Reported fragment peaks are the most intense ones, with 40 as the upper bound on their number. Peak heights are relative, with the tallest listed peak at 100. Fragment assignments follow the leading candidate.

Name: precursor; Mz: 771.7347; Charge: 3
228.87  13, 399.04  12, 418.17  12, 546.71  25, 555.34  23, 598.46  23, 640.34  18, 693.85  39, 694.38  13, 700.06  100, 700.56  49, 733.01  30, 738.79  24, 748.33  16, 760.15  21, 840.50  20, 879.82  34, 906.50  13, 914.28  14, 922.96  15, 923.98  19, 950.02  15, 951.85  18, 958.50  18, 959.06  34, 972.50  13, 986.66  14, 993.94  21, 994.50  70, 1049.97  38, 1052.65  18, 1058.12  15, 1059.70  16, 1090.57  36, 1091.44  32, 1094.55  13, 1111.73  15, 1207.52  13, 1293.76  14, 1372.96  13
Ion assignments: b11-H2O++ (546.71), y5 (598.46), y12++ (738.79), b8-H2O (748.33), y7 (840.50), y15++ (879.82), b17-H2O++ or b10-H2O (906.50), y16++ (922.96), y17++ (958.50), y8-NH3 (986.66), y18++ (994.50), y19++ (1058.12), y9 (1090.57)
Matches: {"TPQAASPLASWLSYLENLHSK": "99%"}
Calculated monoisotopic mass: 2312.1801 Da | Error: +0.9 ppm | Matched intensity: 34% | Protein's organism: Escherichia coli | Observed mass: 2312.182 Da | Order not shown by the fragments: T1-P2, P7-A9, S10-L12, S13-Y14, L15-E16, N17-K21

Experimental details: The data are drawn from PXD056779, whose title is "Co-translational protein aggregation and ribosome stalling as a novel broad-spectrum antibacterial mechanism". The sample under study is from Escherichia coli. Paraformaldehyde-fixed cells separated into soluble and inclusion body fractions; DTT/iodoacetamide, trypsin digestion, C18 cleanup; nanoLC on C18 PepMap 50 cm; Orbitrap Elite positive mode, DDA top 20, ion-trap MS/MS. Recorded for this sample: material: cells. The protease used was trypsin. The peptides were measured on LTQ Orbitrap Elite. Low-resolution MS/MS; allow 0.5 m/z on fragment masses.